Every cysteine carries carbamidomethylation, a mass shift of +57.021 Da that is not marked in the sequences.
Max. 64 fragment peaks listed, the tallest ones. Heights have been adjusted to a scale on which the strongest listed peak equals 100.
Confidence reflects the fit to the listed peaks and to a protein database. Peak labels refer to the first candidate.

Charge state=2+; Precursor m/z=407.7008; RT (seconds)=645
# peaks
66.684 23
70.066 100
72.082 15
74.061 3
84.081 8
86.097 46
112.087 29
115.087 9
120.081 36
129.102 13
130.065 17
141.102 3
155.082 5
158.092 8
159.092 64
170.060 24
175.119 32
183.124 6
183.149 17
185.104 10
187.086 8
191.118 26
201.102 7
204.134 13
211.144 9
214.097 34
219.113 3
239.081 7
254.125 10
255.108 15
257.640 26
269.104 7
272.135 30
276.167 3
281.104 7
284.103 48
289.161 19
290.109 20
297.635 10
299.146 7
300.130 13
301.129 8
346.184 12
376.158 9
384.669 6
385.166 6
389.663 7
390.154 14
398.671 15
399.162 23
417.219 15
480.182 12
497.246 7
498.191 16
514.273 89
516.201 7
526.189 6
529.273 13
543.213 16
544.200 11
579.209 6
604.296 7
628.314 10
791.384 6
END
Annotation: 70.066 [imm. P], 112.087 [imm. R-NH3], 158.092 [y1-NH3], 159.092 [imm. W], 175.119 [y1], 257.640 [y5++], 272.135 [y2-NH3], 284.103 [b2-NH3], 289.161 [y2], 301.129 [b2], 346.184 [y3], 417.219 [y4], 497.246 [y5-NH3], 514.273 [y5], 628.314 [y6]
Best match: WNPAGNR, 0.99
Modifications: none; Error: -1.4 ppm; Intensity explained: 45%; Bond coverage: 6 of 6; From protein: Lipoprotein (MXAN_1981, Q1DAV7); Species: Myxococcus xanthus; Stretches of unproven order: none

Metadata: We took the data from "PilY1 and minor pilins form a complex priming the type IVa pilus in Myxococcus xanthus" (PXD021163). The sample analysed here came from Myxococcus xanthus DK 1622. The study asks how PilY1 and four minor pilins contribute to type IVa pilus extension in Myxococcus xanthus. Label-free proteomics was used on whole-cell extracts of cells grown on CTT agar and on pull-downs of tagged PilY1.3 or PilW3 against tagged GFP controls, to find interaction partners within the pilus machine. Sample details: strain: DK1622 derivative. The proteins were cleaved with trypsin. MS used: Q Exactive.